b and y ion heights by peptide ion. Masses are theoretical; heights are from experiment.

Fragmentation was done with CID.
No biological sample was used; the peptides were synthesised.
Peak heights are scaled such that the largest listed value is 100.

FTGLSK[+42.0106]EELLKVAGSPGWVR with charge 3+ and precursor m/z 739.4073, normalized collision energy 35
1288.715|2 b11;1160.620|18 b10;1056.595|3 y10;1047.536|4 b9;
1035.073|8 y19²⁺;1021.552|13 b19²⁺;984.549|100 y18²⁺;972.017|3 b18²⁺;
956.039|4 y17²⁺;934.452|4 b8;928.500|17 y9;899.497|67 y16²⁺;
878.978|2 b17²⁺;855.981|8 y15²⁺;850.467|1 b16²⁺;829.432|36 y8;
805.409|7 b7;801.940|9 b15²⁺;770.928|11 y14²⁺;758.394|64 y7;
729.914|27 b13²⁺;706.406|15 y13²⁺;701.373|13 y6;694.395|27 b12²⁺;
676.366|6 b6;644.861|8 b11²⁺;641.885|6 y12²⁺;614.341|28 y5;
585.343|5 y11²⁺;580.814|2 b10²⁺;528.801|14 y10²⁺;524.271|1 b9²⁺;
517.288|5 y4;506.261|2 b5;464.754|2 y9²⁺;460.267|2 y3;
419.229|4 b4;415.219|2 y8²⁺;351.190|1 y6²⁺;307.674|4 y5²⁺;
306.145|2 b3;249.123|3 b2

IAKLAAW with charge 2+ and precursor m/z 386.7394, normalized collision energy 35
659.388|54 y6;588.350|100 y5;568.382|75 b6;497.345|18 b5;
460.255|6 y4;426.307|4 b4;347.171|4 y3;330.197|2 y6²⁺;
313.223|5 b3;284.694|1 b6²⁺;276.134|23 y2;205.097|54 y1;
185.128|39 b2

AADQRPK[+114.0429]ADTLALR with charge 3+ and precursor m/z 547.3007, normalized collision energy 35
784.929|7 y13²⁺;759.436|11 y7;749.410|100 y12²⁺;733.392|2 b13²⁺;
691.897|37 y11²⁺;688.399|13 y6;676.849|2 b12²⁺;641.331|6 b11²⁺;
627.867|23 y10²⁺;584.789|5 b10²⁺;573.372|15 y5;542.268|4 b5;
534.265|10 b9²⁺;501.291|1 y8²⁺;476.752|8 b8²⁺;472.324|9 y4;
441.233|8 b7²⁺;386.167|3 b4;359.240|9 y3;288.203|2 y2;
271.638|1 b5²⁺;258.108|6 b3;180.124|1 y3²⁺;175.119|1 y1

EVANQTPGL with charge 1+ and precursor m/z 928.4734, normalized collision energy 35
797.379|3 b8;740.357|1 b7;700.362|9 y7;643.305|100 b6;
629.325|6 y6;542.257|11 b5;515.282|3 y5;414.198|3 b4;
387.224|12 y4;286.176|4 y3

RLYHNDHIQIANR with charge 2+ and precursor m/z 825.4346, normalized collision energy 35
1493.761|4 y12;1475.750|5 b12;1380.677|3 y11;1361.707|1 b11;
1290.670|2 b10;1217.613|2 y10;1177.586|3 b9;1080.554|3 y9;
1049.528|5 b8;966.512|4 y8;936.443|3 b7;851.485|100 y7;
799.385|97 b6;747.384|4 y12²⁺;738.379|5 b12²⁺;714.426|2 y6;
690.842|2 y11²⁺;684.358|4 b5;681.357|2 b11²⁺;645.839|5 b10²⁺;
609.310|1 y10²⁺;601.342|2 y5;589.297|8 b9²⁺;570.315|3 b4;
525.267|2 b8²⁺;473.283|2 y4;468.725|1 b7²⁺;360.199|1 y3

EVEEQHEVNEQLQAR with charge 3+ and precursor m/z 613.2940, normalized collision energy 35
1094.475|2 b9;980.432|5 b8;957.511|3 y8;858.443|45 y7;
854.916|2 y14²⁺;832.382|12 b14²⁺;805.382|86 y13²⁺;796.863|14 b13²⁺;
752.321|2 b6;744.400|29 y6;740.861|34 y12²⁺;732.834|25 b12²⁺;
676.292|40 b11²⁺;615.262|3 b5;547.741|9 b9²⁺;543.781|3 y9²⁺;
490.720|8 b8²⁺;487.203|100 b4;479.259|6 y8²⁺;441.185|2 b7²⁺;
429.725|48 y7²⁺;376.664|3 b6²⁺;374.215|89 y3;372.704|22 y6²⁺;
358.161|3 b3;246.156|25 y2;244.153|12 y4²⁺;229.118|8 b2;
175.119|2 y1

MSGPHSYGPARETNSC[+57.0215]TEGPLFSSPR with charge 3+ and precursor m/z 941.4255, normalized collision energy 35
1681.749|2 y15;1552.706|3 y14;1451.658|3 y13;1346.114|4 y25²⁺;
1337.615|9 y12;1302.598|5 y24²⁺;1276.052|3 b24²⁺;1274.088|6 y23²⁺;
1270.563|1 b12;1250.583|7 y11;1232.536|5 b23²⁺;1225.561|18 y22²⁺;
1189.020|8 b22²⁺;1157.032|100 y21²⁺;1141.521|2 b11;1115.486|11 b21²⁺;
1113.516|78 y20²⁺;1090.553|14 y10;1058.944|1 b20²⁺;1031.984|92 y19²⁺;
1010.418|15 b19²⁺;1003.473|31 y18²⁺;989.505|14 y9;985.420|3 b10;
981.907|24 b18²⁺;954.947|2 y17²⁺;919.429|17 y16²⁺;917.386|12 b17²⁺;
914.383|13 b9;866.862|7 b16²⁺;860.462|48 y8;841.378|2 y15²⁺;
817.330|18 b8;803.441|20 y7;786.847|6 b15²⁺;760.308|11 b7;
743.331|14 b14²⁺;726.333|4 y13²⁺;706.388|2 y6;686.309|5 b13²⁺;
669.311|2 y12²⁺;635.785|2 b12²⁺;597.245|8 b6;593.304|9 y5;
571.264|2 b11²⁺;510.213|8 b5;493.213|2 b10²⁺;446.236|9 y4;
430.735|1 y8²⁺;359.204|3 y3

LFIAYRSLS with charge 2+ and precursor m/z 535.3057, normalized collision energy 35
964.561|11 b8;956.520|3 y8;851.477|17 b7;809.452|93 y7;
764.445|9 b6;696.367|67 y6;625.330|48 y5;608.344|7 b5;
482.784|100 b8²⁺;478.764|8 y8²⁺;462.267|12 y4;445.281|19 b4;
426.242|8 b7²⁺;405.229|16 y7²⁺;382.726|1 b6²⁺;374.244|23 b3;
313.169|2 y5²⁺;306.166|1 y3;261.160|46 b2;219.134|1 y2

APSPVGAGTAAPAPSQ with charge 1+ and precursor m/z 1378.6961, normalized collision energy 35
1307.659|5 y15;1232.627|10 b15;1210.606|25 y14;1145.595|2 b14;
1123.574|55 y13;1048.542|74 b13;1026.521|2 y12;977.505|8 b12;
927.453|18 y11;880.452|100 b11;870.432|3 y10;809.415|27 b10;
799.394|10 y9;742.373|2 y8;738.378|8 b9;641.325|2 y7;
580.309|4 b7;570.288|11 y6;509.272|4 b6;499.251|10 y5